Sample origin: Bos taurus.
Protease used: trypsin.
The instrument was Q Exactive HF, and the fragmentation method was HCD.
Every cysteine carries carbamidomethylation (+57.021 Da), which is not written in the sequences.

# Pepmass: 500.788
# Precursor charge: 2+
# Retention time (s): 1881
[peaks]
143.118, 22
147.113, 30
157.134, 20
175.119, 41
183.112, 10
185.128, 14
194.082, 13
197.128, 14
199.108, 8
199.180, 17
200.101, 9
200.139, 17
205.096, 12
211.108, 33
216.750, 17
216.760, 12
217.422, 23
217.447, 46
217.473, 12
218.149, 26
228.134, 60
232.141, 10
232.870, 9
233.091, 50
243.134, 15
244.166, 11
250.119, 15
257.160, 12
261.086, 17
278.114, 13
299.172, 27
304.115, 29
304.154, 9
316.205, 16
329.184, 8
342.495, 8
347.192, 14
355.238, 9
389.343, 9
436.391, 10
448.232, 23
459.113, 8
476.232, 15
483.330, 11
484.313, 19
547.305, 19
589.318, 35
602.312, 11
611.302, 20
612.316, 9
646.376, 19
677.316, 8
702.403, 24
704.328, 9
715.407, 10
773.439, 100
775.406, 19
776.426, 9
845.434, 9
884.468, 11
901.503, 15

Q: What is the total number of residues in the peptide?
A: It contains 9 residues.

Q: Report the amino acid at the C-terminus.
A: Lysine, K.

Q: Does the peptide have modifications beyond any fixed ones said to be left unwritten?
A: No modifications to list.

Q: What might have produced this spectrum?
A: VQALLEEAK
Match confidence: confident, 99%

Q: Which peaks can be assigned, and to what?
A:
y1: 147.113
y2: 218.149
y3: 347.192
y4: 476.232
y5: 589.318
y6: 702.403
y7: 773.439
y8: 901.503
b2: 228.134
b3: 299.172
y3-H2O: 329.184
y8-NH3: 884.468
b2-NH3: 211.108
a2: 200.139